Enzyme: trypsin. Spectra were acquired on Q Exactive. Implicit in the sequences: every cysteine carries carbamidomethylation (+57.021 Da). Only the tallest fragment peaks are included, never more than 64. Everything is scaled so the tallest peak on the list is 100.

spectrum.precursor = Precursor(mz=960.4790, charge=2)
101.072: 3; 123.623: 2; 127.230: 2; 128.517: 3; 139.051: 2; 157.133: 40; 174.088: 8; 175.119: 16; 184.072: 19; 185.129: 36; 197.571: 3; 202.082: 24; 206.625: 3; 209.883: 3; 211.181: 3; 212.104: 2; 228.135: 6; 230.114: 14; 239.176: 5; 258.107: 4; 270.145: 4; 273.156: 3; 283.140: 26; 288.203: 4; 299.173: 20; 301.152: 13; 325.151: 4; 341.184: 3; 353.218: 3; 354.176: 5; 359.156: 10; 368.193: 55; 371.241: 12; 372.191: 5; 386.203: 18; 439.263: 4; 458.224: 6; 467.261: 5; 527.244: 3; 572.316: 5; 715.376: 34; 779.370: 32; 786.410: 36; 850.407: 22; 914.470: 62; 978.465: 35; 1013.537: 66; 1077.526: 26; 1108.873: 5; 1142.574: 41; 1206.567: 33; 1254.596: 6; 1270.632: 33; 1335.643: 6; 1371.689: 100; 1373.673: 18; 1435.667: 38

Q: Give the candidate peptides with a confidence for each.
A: AINSVTQEVQAGSAEM[Oxidation]LR
Confidence: secure, 99%

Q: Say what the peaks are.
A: 175.119 -> y1; 288.203 -> y2; 779.370 -> y7; 850.407 -> y8; 978.465 -> y9; 1077.526 -> y10; 1206.567 -> y11; 1435.667 -> y13; 185.129 -> b2; 299.173 -> b3; 386.203 -> b4; 371.241 -> y3-CH4SO; 715.376 -> y7-CH4SO; 786.410 -> y8-CH4SO; 914.470 -> y9-CH4SO; 1013.537 -> y10-CH4SO; 1142.574 -> y11-CH4SO; 1270.632 -> y12-CH4SO; 1371.689 -> y13-CH4SO; 368.193 -> b4-H2O; 467.261 -> b5-H2O; 157.133 -> a2; 283.140 -> int. NSV-H2O; 301.152 -> int. NSV; 359.156 -> int. TQE; 458.224 -> int. VTQE; 101.072 -> immonium Q

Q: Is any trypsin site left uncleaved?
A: No site was missed.